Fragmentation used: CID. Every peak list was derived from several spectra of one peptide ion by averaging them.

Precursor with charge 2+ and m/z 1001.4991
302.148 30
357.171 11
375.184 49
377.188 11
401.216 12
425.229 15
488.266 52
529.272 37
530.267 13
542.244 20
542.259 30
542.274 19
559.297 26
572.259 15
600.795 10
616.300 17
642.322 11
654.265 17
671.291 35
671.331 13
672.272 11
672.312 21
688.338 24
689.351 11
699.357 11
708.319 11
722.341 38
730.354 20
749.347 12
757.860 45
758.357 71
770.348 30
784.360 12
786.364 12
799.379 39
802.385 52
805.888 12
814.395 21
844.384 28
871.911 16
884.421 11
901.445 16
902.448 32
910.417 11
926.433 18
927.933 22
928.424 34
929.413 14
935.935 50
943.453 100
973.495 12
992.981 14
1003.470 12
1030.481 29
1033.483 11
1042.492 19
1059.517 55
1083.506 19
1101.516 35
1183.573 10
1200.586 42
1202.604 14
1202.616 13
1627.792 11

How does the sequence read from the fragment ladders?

Taking the precursor at m/z 1001.4991 with its charge of 2+, we get a neutral mass of 2000.984 Da.

The y series goes from the C-terminus, and its starting value is water plus a proton (19.018):
y(n) 375.184: +356.166 = a gap that this step does not resolve
y(n) 488.266: +113.082 = L/I
y(n) 559.297: +71.031 = A
y(n) 688.338: +129.041 = E
y(n) 802.385: +114.047 = N
y(n) 901.445: +99.060 = V
y(n) 1059.517: +158.072 = possibly A + S, or G + T
Last y ion to MH+: 942.47 = a gap that this step does not resolve

b series, N-terminal end first, starting from the mass of a proton (1.007):
b(n) 302.148: +301.141 = a gap that this step does not resolve
b(n) 401.216: +99.068 = V
b(n) 529.272: +128.056 = Q
b(n) 616.300: +87.028 = S
b(n) 730.354: +114.054 = N
b(n) 844.384: +114.030 = N
b(n) 943.453: +99.069 = V
b(n) 1030.481: +87.028 = S
b(n) 1101.516: +71.035 = A
b(n) 1200.586: +99.070 = V
b(n) 1627.792: +427.206 = a gap that this step does not resolve
From the final b ion to the full peptide (MH+, water subtracted): 356.19 = a gap that this step does not resolve

The steps fix {301.141}VQSNNVSAVNEAL{356.166}, where a mass stands for residues that they leave open. L = Leu or Ile.

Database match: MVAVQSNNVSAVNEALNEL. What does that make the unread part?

- MVA: calculated 301.146, observed 301.141
- NEL: calculated 356.170, observed 356.166
Whole peptide: calculated 2000.984 Da, measured 2000.984.

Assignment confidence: near certain, 99%
Fragment matches: 375.184 = y3; 488.266 = y4; 559.297 = y5; 688.338 = y6; 802.385 = y7; 901.445 = y8; 1059.517 = y10; 302.148 = b3; 401.216 = b4; 529.272 = b5; 616.300 = b6; 730.354 = b7; 844.384 = b8; 943.453 = b9; 1030.481 = b10; 1101.516 = b11; 1200.586 = b12; 1627.792 = b16; 357.171 = y3-H2O; 542.274 = y5-NH3; 784.360 = y7-H2O; 884.421 = y8-NH3; 1042.492 = y10-NH3; 926.433 = b9-NH3; 1083.506 = b11-H2O; 1183.573 = b12-NH3; 992.981 = parent-NH3 2+; 530.267 = b5 M+1; 689.351 = y6 M+1